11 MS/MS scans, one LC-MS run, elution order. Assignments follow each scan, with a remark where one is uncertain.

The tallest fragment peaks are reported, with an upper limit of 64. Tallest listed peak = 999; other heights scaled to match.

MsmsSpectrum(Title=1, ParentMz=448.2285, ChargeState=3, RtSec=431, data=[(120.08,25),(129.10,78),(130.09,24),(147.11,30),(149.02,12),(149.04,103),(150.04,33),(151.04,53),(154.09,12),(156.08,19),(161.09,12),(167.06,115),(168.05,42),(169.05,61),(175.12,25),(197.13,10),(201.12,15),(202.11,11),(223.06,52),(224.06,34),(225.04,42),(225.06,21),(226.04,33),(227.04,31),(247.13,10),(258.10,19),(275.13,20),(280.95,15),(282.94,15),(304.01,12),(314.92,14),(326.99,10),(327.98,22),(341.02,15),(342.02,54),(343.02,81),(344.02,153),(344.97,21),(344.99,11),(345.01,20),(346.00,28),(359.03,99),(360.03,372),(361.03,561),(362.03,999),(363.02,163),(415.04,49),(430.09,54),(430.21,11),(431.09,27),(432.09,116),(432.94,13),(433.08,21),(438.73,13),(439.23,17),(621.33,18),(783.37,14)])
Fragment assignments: -
Candidate peptides: unknown

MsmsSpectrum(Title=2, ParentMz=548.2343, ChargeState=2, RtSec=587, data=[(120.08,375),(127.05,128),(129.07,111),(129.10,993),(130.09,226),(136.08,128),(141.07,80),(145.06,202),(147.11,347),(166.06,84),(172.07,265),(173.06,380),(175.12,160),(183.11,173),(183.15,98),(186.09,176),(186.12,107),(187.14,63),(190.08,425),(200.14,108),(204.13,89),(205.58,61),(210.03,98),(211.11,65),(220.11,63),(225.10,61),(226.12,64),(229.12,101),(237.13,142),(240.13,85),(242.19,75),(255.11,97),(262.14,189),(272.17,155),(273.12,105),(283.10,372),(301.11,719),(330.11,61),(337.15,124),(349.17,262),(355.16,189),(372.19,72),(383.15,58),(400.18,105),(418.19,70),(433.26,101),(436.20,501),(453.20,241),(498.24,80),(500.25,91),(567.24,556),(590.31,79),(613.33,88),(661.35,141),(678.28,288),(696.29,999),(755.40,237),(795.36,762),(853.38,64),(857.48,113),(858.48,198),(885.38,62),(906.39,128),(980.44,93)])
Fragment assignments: 129.10 -> y1-H2O; 130.09 -> y1-NH3; 145.06 -> a2; 147.11 -> y1; 173.06 -> b2; 186.09 -> int(GQ); 211.11 -> int(VE-H2O); 229.12 -> int(VE); 262.14 -> y2; 273.12 -> a3; 283.10 -> b3-H2O; 301.11 -> b3; 349.17 -> y3; 372.19 -> a4; 383.15 -> b4-NH3; 400.18 -> b4; 418.19 -> y4-H2O; 436.20 -> y4; 453.20 -> y8-H2O²⁺; 567.24 -> y5; 678.28 -> y6-H2O; 696.29 -> y6; 795.36 -> y7; 906.39 -> y8-NH3; 980.44 -> y9
Candidate peptides: {"N(deam)GQVEMSSDK": 0.99}
PTMs: deamidation on N1; Theoretical neutral mass: 1094.4550 Da; Explained intensity: 62%; Species: Homo sapiens

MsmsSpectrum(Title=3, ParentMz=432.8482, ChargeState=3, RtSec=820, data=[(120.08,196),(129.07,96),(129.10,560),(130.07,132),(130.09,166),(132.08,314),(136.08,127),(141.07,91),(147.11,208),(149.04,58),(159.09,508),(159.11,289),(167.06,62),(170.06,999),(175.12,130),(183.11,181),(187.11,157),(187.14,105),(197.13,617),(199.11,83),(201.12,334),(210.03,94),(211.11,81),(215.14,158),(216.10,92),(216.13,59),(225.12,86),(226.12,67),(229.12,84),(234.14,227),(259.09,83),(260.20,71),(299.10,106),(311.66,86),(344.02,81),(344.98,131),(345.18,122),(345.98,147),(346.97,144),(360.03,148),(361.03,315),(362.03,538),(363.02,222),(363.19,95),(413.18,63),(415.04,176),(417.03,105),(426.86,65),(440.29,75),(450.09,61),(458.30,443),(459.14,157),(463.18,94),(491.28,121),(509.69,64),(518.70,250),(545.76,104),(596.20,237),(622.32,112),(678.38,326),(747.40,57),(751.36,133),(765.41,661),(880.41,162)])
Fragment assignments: -
Candidate peptides: none found

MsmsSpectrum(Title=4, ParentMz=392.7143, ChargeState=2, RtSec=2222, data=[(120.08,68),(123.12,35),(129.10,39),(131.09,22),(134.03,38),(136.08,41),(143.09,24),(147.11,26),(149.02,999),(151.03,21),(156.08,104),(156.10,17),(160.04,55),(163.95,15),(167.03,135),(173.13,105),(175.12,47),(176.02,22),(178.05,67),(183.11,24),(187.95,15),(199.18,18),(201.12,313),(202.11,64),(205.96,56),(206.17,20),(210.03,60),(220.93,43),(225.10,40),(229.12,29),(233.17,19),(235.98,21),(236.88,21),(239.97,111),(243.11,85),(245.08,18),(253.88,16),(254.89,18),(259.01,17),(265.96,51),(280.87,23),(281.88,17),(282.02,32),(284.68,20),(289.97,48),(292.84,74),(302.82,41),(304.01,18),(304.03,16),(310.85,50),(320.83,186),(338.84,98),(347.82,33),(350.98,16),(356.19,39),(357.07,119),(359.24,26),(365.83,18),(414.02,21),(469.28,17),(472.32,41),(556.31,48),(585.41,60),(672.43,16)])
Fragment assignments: 156.08 -> y1; 201.12 -> a2; 225.10 -> y2-H2O; 229.12 -> b2; 243.11 -> y2; 356.19 -> y3; 469.28 -> y4; 556.31 -> y5
Candidate peptides: {"DLSLLSH": 0.70, "something else": 0.30}

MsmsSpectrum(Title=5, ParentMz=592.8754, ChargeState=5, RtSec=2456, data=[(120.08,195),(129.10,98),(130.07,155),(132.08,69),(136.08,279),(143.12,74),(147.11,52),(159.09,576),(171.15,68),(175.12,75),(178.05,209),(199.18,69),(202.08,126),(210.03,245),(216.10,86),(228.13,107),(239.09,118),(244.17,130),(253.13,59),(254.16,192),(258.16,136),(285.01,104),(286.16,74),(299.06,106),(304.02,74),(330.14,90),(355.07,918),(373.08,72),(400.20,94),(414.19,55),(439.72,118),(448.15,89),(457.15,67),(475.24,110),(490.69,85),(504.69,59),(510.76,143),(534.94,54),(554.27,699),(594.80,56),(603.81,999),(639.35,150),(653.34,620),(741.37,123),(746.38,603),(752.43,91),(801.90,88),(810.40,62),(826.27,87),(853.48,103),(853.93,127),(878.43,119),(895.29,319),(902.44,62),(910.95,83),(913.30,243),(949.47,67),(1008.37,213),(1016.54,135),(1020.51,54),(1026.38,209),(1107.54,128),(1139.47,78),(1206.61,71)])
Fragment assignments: 129.10 -> y1-H2O; 147.11 -> y1; 510.76 -> y8²⁺; 554.27 -> y9²⁺; 594.80 -> y10-H2O²⁺; 603.81 -> y10²⁺; 1020.51 -> y8; 1107.54 -> y9; 1206.61 -> y10
Candidate peptides: {"VMETSAQSSGDHQEQHVSVQEM(ox)QELK picked at isotope +2": 0.35, "something else": 0.65}

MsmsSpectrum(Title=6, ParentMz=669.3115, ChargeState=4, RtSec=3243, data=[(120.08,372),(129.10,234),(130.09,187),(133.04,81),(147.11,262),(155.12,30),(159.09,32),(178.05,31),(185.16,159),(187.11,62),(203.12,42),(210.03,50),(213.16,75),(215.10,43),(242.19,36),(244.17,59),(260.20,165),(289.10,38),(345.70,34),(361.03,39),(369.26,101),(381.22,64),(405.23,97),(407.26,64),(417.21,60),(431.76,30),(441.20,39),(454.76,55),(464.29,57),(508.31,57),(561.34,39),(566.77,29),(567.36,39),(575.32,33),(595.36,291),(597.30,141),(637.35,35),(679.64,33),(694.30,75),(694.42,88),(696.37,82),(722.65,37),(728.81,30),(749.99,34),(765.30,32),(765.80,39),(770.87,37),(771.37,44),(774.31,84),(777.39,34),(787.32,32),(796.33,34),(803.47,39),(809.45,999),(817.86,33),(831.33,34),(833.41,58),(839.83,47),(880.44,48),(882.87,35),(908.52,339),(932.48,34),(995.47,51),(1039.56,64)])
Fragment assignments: -
Candidate peptides: none found

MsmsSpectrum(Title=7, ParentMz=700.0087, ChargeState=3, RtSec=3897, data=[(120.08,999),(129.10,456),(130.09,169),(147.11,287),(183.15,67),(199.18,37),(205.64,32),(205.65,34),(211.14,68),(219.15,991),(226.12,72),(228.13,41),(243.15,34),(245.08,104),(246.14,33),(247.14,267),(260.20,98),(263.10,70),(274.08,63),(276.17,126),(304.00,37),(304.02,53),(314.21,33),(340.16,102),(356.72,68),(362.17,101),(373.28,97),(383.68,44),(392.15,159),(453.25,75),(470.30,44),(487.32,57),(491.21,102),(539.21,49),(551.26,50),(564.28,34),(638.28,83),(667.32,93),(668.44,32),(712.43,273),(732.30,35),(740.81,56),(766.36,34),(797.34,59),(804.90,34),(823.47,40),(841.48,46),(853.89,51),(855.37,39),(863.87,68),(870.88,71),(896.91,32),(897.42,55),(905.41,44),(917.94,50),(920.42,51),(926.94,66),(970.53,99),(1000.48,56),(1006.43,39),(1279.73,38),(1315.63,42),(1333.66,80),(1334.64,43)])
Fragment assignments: -
Candidate peptides: no peptide assigned

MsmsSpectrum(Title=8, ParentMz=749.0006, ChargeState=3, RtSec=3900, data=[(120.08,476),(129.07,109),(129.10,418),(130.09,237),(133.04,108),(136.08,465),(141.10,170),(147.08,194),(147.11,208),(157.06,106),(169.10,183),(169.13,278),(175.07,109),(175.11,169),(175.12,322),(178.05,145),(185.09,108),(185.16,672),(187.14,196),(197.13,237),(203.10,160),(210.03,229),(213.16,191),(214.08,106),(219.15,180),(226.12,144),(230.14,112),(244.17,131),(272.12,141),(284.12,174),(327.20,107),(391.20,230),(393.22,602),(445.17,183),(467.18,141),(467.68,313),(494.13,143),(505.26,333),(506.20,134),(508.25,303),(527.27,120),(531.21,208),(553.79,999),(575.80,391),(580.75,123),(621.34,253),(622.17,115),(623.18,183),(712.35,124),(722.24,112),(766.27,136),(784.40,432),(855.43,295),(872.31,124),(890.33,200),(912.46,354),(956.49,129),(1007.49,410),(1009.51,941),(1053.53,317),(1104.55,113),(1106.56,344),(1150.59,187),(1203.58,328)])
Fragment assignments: 120.08 -> imm F; 133.04 -> imm C(cam); 136.08 -> imm Y; 169.13 -> a2; 175.12 -> y1; 197.13 -> b2; 284.12 -> int(PAD); 393.22 -> y3; 508.25 -> y4; 527.27 -> y9²⁺; 575.80 -> y10²⁺; 621.34 -> y5; 784.40 -> y6; 855.43 -> y7; 956.49 -> y8; 1053.53 -> y9; 1150.59 -> y10
Candidate peptides: {"VPADTEVVC(cam)APPTAYIDFAR + an iron(III) ion in place of three protons (+52.911 Da) (site open)": 0.90}
Species: Homo sapiens

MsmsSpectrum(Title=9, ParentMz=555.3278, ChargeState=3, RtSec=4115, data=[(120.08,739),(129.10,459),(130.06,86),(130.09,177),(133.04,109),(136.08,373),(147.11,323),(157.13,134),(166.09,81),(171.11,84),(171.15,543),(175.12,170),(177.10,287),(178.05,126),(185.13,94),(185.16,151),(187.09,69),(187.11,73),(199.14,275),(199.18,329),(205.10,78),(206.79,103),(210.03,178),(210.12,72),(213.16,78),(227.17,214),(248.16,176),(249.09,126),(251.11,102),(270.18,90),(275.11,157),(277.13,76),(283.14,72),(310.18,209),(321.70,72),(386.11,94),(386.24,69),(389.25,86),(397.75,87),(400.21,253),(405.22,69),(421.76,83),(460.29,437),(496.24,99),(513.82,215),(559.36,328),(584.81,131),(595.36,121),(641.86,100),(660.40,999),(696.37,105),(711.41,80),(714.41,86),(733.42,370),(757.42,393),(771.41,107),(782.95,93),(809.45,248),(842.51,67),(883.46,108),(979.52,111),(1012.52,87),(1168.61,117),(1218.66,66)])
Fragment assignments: 129.10 -> y1-H2O; 130.09 -> y1-NH3; 147.11 -> y1; 171.15 -> a2; 199.14 -> b2; 248.16 -> y2; 270.18 -> b3; 584.81 -> y12²⁺; 733.42 -> y15²⁺; 782.95 -> y16²⁺; 1012.52 -> y10; 1168.61 -> y12
Candidate peptides: {"VVALIGVATAADTLVTK, carrying a sodium ion in place of a proton (+21.982 Da) at an undetermined site": 0.40, "something else": 0.60}

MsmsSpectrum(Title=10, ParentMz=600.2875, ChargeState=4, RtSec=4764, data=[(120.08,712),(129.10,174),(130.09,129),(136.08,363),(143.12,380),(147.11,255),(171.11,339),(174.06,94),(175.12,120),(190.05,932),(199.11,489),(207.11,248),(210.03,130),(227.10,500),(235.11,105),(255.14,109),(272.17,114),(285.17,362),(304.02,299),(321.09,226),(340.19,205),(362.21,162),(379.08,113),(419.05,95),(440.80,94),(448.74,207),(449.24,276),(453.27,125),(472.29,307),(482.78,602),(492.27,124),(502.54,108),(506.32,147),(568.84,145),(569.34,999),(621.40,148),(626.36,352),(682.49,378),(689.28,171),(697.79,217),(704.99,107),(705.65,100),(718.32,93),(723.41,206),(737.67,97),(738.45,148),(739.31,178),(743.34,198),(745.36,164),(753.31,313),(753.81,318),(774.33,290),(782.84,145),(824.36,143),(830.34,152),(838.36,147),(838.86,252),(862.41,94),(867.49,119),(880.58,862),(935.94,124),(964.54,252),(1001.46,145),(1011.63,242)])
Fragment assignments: 120.08 -> imm F; 143.12 -> a2; 171.11 -> b2; 175.12 -> y1; 255.14 -> y2-NH3; 272.17 -> y2; 285.17 -> y5²⁺; 362.21 -> y7²⁺; 472.29 -> y4; 569.34 -> y5; 626.36 -> y6; 723.41 -> y7; 739.31 -> int(PEMFFS); 745.36 -> y13²⁺; 862.41 -> y15²⁺; 935.94 -> y16²⁺; 1001.46 -> y17²⁺
Candidate peptides: {"VAPEMFFSPQVFEQPGPSIPR with a calcium ion in place of two protons (+37.947 Da); the site is not settled": 0.90}
Species: Homo sapiens

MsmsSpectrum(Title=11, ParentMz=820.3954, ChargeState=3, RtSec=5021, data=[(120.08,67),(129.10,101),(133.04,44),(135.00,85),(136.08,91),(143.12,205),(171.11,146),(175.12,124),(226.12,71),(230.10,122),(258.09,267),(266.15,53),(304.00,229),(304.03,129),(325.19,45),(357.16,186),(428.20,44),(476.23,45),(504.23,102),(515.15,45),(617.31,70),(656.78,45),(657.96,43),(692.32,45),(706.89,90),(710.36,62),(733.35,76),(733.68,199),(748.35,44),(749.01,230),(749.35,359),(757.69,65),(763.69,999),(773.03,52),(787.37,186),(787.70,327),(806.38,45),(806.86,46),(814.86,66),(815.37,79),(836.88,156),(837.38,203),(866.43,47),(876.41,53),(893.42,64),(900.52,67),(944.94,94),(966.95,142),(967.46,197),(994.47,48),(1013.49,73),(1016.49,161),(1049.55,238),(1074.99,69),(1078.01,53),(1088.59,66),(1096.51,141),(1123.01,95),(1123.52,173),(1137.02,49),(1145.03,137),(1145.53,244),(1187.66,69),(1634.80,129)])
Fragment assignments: 120.08 -> imm F; 133.04 -> imm C(cam); 136.08 -> imm Y; 143.12 -> a2; 171.11 -> b2; 175.12 -> y1; 325.19 -> int(QVP); 357.16 -> int(PC(cam)V); 428.20 -> b4; 504.23 -> int(PC(cam)VF); 617.31 -> int(PC(cam)VFI); 710.36 -> y5; 763.69 -> y18³⁺; 787.37 -> y19³⁺; 787.70 -> y19³⁺ isotope; 836.88 -> y13²⁺; 837.38 -> y13²⁺ isotope; 893.42 -> y14²⁺; 966.95 -> y15²⁺; 1016.49 -> y16²⁺; 1096.51 -> y17²⁺; 1145.03 -> y18²⁺; 1145.53 -> y18²⁺ isotope
Candidate peptides: {"VAPC(cam)VFIPC(cam)TQVPLEVYLC(cam)R plus a potassium ion in place of a proton (+37.956 Da), site not determined": 0.40, "something else": 0.60}

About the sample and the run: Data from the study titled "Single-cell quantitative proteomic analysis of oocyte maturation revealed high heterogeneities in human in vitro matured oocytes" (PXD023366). The sample comes from Homo sapiens. Sample details: material: oocyte (single cell); time: metaphase II; treatment: in vitro maturation. The proteins were cleaved with trypsin. Spectra were acquired by HCD fragmentation; the instrument was Q Exactive HF.